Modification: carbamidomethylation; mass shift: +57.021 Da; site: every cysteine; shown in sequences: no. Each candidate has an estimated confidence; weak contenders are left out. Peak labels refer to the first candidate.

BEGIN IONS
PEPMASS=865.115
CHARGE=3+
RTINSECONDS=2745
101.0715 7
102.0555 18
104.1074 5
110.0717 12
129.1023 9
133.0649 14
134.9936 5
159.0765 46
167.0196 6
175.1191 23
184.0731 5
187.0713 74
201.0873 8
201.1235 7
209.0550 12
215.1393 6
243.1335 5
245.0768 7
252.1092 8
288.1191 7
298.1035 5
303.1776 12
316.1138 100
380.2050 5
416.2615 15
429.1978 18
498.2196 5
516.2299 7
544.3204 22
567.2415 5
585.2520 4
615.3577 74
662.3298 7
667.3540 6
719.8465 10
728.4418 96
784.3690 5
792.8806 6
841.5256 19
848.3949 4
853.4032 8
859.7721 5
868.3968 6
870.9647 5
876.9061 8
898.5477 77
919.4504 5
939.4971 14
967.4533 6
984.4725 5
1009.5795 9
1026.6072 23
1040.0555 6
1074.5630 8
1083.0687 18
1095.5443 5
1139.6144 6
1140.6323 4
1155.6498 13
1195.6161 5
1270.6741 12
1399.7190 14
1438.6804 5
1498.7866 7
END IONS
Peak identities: 101.0715 -> immonium Q; 102.0555 -> immonium E; 110.0717 -> immonium H; 159.0765 -> a2; 175.1191 -> y1; 187.0713 -> b2; 201.0873 -> internal-AE; 201.1235 -> internal-LS; 215.1393 -> internal-EL-CO; 243.1335 -> internal-EL; 245.0768 -> internal-ED; 252.1092 -> internal-HN; 288.1191 -> a3; 298.1035 -> b3-H2O; 303.1776 -> y2; 316.1138 -> b3; 380.2050 -> internal-HNK; 416.2615 -> y3; 429.1978 -> b4; 498.2196 -> b5-H2O; 516.2299 -> b5; 544.3204 -> y4; 585.2520 -> b6-H2O; 615.3577 -> y5; 662.3298 -> b12²⁺; 719.8465 -> b13²⁺; 728.4418 -> y6; 784.3690 -> b14²⁺; 841.5256 -> y7; 848.3949 -> b15²⁺; 853.4032 -> b8; 868.3968 -> b16-NH3²⁺; 870.9647 -> y15²⁺; 876.9061 -> b16²⁺; 898.5477 -> y8; 939.4971 -> y16²⁺; 967.4533 -> b9; 1009.5795 -> y9-NH3; 1026.6072 -> y9; 1074.5630 -> y19-NH3²⁺; 1083.0687 -> y19²⁺; 1095.5443 -> b10; 1139.6144 -> y20²⁺; 1155.6498 -> y10; 1195.6161 -> y21-NH3²⁺; 1270.6741 -> y11; 1399.7190 -> y12; 1438.6804 -> b13; 1498.7866 -> y13
Peptide: DAELSSLHNKVEDEQGIIAQLQR (99%)
Molecular formula: C109H181N33O40
Calculated mass: 2592.3144 Da
Share of listed intensity explained: 90%
Order not shown by the fragments: D1-A2, S6-L7

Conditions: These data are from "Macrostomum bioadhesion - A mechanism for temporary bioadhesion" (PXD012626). The sample material stems from Macrostomum lignano. Digested with trypsin. Instrument: Q Exactive; fragmentation: HCD.